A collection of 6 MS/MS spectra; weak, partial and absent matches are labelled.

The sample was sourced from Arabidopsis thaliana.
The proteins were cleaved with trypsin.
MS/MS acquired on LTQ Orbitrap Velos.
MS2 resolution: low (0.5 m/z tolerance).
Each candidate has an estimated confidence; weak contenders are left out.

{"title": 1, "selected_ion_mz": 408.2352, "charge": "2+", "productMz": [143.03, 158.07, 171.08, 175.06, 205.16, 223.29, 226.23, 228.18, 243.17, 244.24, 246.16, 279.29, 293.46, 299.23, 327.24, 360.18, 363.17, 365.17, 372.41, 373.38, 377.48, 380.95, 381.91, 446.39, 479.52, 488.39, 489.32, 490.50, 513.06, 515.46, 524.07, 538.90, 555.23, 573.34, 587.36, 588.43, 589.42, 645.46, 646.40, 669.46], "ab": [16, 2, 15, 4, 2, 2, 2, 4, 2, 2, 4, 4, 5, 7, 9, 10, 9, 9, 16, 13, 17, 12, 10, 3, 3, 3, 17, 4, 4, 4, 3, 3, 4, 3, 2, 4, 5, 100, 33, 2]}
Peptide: AVGVEVNK [very strong]
Mass error: +1.2 ppm
Backbone bonds with an ion: 6 of 7
Stretches of unproven order: A1-V2
Labelled peaks: 360.18 -> y3; 489.32 -> y4; 588.43 -> y5; 645.46 -> y6; 171.08 -> b2; 228.18 -> b3; 327.24 -> b4; 555.23 -> b6; 669.46 -> b7; 243.17 -> y2-H2O; 143.03 -> a2; 299.23 -> a4; 490.50 -> y4 13C; 646.40 -> y6 13C

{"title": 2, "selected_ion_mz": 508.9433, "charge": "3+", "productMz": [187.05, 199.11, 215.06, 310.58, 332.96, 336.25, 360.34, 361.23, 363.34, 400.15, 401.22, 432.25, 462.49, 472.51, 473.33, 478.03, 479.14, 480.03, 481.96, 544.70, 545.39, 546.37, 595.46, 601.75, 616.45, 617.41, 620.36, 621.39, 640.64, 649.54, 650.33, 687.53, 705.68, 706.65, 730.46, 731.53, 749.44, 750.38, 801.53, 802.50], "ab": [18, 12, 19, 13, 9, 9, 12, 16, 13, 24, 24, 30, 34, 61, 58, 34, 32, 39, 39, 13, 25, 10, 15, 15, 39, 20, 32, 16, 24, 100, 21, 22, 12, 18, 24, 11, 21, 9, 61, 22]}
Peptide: unassigned

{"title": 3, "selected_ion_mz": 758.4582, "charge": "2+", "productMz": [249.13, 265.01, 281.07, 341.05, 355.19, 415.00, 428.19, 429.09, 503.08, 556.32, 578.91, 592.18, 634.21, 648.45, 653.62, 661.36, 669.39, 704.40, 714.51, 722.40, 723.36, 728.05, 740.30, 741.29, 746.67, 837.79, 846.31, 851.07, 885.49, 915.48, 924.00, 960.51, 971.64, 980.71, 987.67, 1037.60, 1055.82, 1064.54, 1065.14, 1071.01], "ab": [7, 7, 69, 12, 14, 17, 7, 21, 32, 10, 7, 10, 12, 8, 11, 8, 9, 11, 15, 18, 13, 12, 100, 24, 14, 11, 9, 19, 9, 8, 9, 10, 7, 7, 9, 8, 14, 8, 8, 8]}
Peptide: unidentified

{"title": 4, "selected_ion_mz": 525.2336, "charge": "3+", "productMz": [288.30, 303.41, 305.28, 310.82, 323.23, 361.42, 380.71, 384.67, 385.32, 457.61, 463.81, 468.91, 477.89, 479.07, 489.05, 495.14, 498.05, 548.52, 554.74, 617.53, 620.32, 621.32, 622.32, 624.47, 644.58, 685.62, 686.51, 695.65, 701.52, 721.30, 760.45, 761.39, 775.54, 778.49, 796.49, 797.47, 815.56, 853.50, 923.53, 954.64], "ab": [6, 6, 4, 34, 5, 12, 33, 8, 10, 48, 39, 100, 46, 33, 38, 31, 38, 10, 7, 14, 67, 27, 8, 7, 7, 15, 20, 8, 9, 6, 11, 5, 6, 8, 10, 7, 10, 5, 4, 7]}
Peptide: GQHGVGPYGTPYM(+15.99)GH [moderate]
Labelled peaks: 620.32 -> y5; 310.82 -> y5++; 721.30 -> y6; 361.42 -> y6++; 778.49 -> y7; 548.52 -> y10++; 463.81 -> y13+++; 323.23 -> b3; 796.49 -> b8; 853.50 -> b9; 954.64 -> b10; 477.89 -> b10++; 760.45 -> y7-H2O; 923.53 -> y8-H2O; 617.53 -> y12-H2O++; 305.28 -> b3-H2O; 468.91 -> b10-H2O++; 621.32 -> y5 13C; 761.39 -> y7-H2O 13C; 797.47 -> b8 13C

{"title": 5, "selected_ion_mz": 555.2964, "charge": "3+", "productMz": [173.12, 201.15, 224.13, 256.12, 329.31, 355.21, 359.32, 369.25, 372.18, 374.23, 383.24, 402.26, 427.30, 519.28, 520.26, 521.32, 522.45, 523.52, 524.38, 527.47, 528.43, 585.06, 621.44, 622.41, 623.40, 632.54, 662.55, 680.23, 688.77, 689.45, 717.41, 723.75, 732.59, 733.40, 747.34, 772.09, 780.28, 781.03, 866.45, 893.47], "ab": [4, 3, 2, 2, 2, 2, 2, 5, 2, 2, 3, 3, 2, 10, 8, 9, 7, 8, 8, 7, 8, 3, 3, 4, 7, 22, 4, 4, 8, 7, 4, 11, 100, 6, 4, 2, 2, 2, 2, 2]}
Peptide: SLSIERPTYTNLNR [strong]
Mass error: -0.9 ppm
Backbone bonds with an ion: 4 of 13
Stretches of unproven order: S1-L2, S3-I4, E5-Y9, T10-N11, L12-R14
Labelled peaks: 402.26 -> y3; 632.54 -> y10++; 732.59 -> y12++; 201.15 -> b2; 524.38 -> b9++; 866.45 -> b8-H2O; 173.12 -> a2; 688.77 -> y11++ or b12++; 723.75 -> y12-H2O++ or y12-NH3++

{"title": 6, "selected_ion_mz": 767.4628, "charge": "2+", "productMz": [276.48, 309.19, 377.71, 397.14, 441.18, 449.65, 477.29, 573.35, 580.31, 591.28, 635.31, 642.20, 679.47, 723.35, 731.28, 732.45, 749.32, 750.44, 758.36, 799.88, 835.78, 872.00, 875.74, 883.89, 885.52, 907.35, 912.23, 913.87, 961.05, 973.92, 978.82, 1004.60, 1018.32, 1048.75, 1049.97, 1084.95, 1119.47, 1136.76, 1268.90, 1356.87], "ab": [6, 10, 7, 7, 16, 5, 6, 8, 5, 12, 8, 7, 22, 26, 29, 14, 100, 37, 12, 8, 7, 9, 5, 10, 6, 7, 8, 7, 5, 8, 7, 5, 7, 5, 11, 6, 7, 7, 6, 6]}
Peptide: unidentified